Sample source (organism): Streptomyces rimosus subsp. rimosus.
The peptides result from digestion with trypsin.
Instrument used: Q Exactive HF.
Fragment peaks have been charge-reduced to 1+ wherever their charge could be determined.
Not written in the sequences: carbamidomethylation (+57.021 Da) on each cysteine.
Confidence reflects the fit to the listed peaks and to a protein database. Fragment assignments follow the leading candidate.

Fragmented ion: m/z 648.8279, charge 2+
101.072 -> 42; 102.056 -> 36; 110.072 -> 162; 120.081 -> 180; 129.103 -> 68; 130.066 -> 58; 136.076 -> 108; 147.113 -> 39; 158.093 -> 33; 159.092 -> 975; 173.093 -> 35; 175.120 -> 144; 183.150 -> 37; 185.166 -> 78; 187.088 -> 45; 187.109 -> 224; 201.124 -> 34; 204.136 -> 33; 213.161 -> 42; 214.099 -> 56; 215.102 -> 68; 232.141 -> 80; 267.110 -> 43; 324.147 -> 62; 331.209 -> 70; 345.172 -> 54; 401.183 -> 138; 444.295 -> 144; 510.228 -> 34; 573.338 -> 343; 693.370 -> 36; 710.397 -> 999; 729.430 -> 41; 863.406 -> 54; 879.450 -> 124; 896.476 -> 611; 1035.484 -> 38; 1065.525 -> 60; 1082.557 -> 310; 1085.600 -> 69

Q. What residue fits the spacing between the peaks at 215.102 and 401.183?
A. The residue mass of tryptophan (W) is 186.079, which matches the gap of 186.081.

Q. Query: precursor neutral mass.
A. Subtract 1.00728 from the m/z and multiply the result by 2: 1295.641 Da.

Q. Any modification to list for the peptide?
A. The answer is no.

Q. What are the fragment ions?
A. 102.056 E immonium; 110.072 H immonium; 158.093 y1-NH3; 159.092 W immonium; 175.120 y1; 185.166 int(IV-CO); 187.109 a2; 213.161 int(IV); 215.102 b2; 232.141 y2; 267.110 int(HE); 324.147 int(WH); 331.209 y3; 401.183 b3; 444.295 y4; 510.228 int(WWH); 573.338 y5; 693.370 y6-NH3; 710.397 y6; 879.450 y7-NH3; 896.476 y7; 1065.525 b8; 1082.557 y8

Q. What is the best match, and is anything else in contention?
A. DVWWHEIVGR - high

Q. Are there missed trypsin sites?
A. Zero missed sites.

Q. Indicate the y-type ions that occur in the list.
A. y1, y2, y3, y4, y5, y6, y7 and y8.